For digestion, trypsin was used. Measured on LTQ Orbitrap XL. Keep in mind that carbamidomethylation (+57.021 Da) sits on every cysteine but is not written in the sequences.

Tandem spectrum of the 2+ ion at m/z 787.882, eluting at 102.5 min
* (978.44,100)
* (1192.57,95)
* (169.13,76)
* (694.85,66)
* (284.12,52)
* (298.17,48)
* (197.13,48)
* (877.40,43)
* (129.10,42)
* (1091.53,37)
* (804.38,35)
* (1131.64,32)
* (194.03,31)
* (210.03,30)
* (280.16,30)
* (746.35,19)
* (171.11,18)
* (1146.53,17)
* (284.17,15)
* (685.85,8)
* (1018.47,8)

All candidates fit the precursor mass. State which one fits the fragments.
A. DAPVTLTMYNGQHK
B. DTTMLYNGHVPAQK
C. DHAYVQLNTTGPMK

It is A, DAPVTLTMYNGQHK.

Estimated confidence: 0.99
Fragment ions: 129.10 -> y1-18; 169.13 -> internal PV-28; 197.13 -> internal PV; 280.16 -> internal PVT-18; 284.12 -> b3; 284.17 -> y2; 298.17 -> internal PVT; 685.85 -> y12-18^2; 694.85 -> y12^2; 746.35 -> y6; 877.40 -> y7; 978.44 -> y8; 1091.53 -> y9; 1192.57 -> y10